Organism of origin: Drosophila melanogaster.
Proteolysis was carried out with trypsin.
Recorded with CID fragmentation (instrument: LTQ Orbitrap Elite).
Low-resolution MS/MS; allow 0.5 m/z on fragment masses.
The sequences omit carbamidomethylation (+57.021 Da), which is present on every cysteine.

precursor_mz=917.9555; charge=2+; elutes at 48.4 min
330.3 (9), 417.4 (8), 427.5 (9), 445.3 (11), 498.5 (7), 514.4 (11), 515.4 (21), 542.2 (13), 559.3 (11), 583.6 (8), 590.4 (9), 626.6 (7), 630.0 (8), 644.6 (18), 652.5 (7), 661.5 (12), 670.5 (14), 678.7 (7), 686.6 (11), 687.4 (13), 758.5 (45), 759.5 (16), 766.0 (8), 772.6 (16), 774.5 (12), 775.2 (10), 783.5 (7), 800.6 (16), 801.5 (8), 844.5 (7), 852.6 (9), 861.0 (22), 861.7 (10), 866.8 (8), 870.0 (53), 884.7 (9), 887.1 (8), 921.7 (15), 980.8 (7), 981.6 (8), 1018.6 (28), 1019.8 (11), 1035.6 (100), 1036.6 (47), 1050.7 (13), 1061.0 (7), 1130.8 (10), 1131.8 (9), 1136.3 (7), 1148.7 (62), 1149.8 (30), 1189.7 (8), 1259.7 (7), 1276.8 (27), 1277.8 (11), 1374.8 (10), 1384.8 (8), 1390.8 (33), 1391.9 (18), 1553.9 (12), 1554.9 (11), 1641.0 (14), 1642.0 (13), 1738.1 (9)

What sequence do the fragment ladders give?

Precursor m/z 917.9555, charge 2+, neutral mass 1833.896 Da.

y series read C-terminus first; origin at water plus a proton (19.018):
y 515.4: +496.4 = an unassigned stretch
y 644.6: +129.2 = E
y 758.5: +113.9 = N
y 921.7: +163.2 = Y
y 1035.6: +113.9 = N
y 1148.7: +113.1 = L/I
y 1276.8: +128.1 = K/Q
y 1390.8: +114.0 = N
y 1553.9: +163.1 = Y
y 1641.0: +87.1 = S
y 1738.1: +97.1 = P
From the last y ion to the intact peptide (MH+): 96.8 = P

From a start of one proton (1.007), the b ions read from the N-terminal end:
b 445.3: +444.3 = an unassigned stretch
b 559.3: +114.0 = N
b 687.4: +128.1 = K/Q
b 800.6: +113.2 = L/I

That gives PPSYN(K/Q)LNYNE<496.4>; these steps do not settle the rest. L = Leu or Ile.

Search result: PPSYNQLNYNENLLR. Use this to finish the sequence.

- NLLR: calculated 496.312, observed 496.4
The peptide's calculated mass is 1833.901 Da.

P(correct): 0.99
Peak identities:
- a4, 417.4
- b4, 445.3
- y4-NH3, 498.5
- y4, 515.4
- b5-NH3, 542.2
- b5, 559.3
- y5-H2O, 626.6
- y10-H2O++, 630.0
- y5, 644.6
- b6-NH3, 670.5
- b6, 687.4
- y6, 758.5
- y6 isotope, 759.5
- b7-NH3, 783.5
- b7, 800.6
- b7 isotope, 801.5
- y7, 921.7
- y8-NH3, 1018.6
- y8-NH3 isotope, 1019.8
- y8, 1035.6
- y8 isotope, 1036.6
- y9-H2O, 1130.8
- y9-H2O isotope, 1131.8
- y9, 1148.7
- y9 isotope, 1149.8
- y10-NH3, 1259.7
- y10, 1276.8
- y10 isotope, 1277.8
- y11, 1390.8
- y11 isotope, 1391.9
- y12, 1553.9
- y12 isotope, 1554.9
- y13, 1641.0
- y13 isotope, 1642.0
- y14, 1738.1